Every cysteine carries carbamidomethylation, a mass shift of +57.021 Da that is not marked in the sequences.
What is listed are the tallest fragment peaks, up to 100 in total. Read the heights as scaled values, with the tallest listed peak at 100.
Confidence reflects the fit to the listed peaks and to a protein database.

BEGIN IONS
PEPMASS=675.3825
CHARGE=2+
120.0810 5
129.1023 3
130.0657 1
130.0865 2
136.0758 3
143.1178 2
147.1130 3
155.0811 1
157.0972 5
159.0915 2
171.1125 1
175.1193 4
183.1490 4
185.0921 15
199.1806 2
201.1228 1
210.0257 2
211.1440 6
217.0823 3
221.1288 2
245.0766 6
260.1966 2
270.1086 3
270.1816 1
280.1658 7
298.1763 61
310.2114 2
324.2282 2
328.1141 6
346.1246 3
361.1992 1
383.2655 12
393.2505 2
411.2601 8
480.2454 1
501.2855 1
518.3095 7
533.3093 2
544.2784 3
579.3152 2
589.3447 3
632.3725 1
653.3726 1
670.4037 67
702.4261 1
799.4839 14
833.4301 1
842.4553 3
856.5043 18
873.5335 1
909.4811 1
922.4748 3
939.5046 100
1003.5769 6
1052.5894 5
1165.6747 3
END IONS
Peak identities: 175.1193 y1 +R; 361.1992 y2 +W; 670.4037 y5 +PLV; 842.4553 y7 +GD; 939.5046 y8 +P; 1052.5894 y9 +I; 1165.6747 y10 +L; 185.0921 b2 +SP; 298.1763 b3 +L; 411.2601 b4 +I; 653.3726 y5-17; 922.4748 y8-17; 280.1658 b3-18; 393.2505 b4-18; 157.0972 a2; 270.1816 a3; 383.2655 a4; 155.0811 internal PG; 183.1490 internal PL-28; 211.1440 internal PL; 270.1086 internal PGD; 310.2114 internal PLV; 324.2282 internal PLI; 480.2454 internal PGDPL; 579.3152 internal PGDPLV; 159.0915 immonium W
Sequences that fit: {"SPLIPGDPLVWR": "very high, 99%"}
Molecular formula: C64H100N16O16
Share of listed intensity explained: 75%
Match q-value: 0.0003

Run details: Proteolytic enzyme: trypsin. Multiply charged fragments may be listed at their singly charged m/z, since the data were charge-deconvoluted.